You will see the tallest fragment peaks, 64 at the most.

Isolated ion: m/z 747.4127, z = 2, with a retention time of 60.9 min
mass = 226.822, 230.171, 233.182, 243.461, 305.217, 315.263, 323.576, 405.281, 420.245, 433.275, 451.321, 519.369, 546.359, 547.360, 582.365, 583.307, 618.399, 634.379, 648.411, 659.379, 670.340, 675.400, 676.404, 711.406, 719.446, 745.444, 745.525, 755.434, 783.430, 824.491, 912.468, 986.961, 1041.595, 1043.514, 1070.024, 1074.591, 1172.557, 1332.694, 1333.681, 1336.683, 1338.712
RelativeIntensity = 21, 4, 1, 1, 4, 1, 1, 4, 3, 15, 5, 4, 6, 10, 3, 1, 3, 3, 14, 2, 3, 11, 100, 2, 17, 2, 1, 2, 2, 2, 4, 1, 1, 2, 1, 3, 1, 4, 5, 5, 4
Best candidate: (tmtpro)-DYSIEMK(tmtpro) - 0.90
Modifications: a TMTpro tag on the N-terminus and a TMTpro tag on K7
Source protein: Methyltransferase (Bd0383, Q6MQS7)
Protein positions: 252-258
Organism: Bdellovibrio bacteriovorus
Neutral mass: 1492.811 Da
Identified fragments: tag ion 305.217, b1 420.245, y1 451.321, y2 582.365, b2 583.307, b3 670.340, y3 711.406, a4 755.434, b4 783.430, y4 824.491, b5 912.468, b6 1043.514, y6 1074.591

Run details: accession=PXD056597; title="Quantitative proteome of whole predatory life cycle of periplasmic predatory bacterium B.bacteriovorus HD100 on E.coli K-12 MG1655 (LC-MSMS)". Sample from Bdellovibrio bacteriovorus HD100. The sample: strain: HD100 and K-12 MG1655; material: cell pellet; genotype: wild type; medium: Ca/HEPES buffer. Peptides were generated by digestion with trypsin. Spectra from Orbitrap Fusion Lumos.